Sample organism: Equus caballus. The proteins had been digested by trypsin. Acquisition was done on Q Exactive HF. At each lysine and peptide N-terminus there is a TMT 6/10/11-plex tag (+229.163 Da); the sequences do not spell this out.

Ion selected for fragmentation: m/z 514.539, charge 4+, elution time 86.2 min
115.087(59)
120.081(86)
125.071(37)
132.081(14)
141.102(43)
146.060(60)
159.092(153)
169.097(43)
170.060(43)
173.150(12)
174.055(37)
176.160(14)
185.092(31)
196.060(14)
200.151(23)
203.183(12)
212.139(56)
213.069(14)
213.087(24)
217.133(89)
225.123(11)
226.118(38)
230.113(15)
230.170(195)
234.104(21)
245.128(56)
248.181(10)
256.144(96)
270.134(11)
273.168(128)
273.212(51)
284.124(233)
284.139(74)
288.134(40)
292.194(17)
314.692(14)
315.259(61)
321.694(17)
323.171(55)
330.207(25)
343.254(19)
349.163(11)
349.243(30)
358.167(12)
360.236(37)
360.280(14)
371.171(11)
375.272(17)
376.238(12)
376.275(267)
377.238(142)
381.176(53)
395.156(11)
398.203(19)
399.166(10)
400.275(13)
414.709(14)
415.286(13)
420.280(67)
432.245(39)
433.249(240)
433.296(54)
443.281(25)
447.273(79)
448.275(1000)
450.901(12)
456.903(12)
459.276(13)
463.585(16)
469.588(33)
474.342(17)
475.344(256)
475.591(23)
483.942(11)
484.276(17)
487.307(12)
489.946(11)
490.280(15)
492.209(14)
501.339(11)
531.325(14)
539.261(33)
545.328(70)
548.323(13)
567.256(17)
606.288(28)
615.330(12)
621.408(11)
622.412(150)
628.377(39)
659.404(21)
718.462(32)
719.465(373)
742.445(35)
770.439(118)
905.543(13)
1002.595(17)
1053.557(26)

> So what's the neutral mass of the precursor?
It comes to 2054.127 Da, via (m/z − 1.00728) × 4.

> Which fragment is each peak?
448.275 b2 | 719.465 y4 | 376.275 y1 | 475.344 y2 | 284.124 internal PAD | 230.170 intact tag | 159.092 immonium W | 622.412 y3 | 377.238 b1 | 770.439 b5 | 256.144 internal PW-CO | 217.133 internal PF-CO | 120.081 immonium F | 284.139 internal PW | 545.328 b3 | 420.280 a2 | 245.128 internal PF | 323.171 internal PPQ | 381.176 internal PADP | 169.097 internal AP | 141.102 internal AP-CO | 226.118 internal PQ | 360.236 y4^2 | 742.445 a5 | 185.092 internal DP-CO | 349.243 a1 | 606.288 internal PPQPAD | 1053.557 b8 | 213.087 internal DP | 567.256 internal PADPW | 1002.595 y6 | 905.543 y5 | 399.166 internal DPW

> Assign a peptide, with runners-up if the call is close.
#1 FAPPQPADPWPFVK (high, 99%)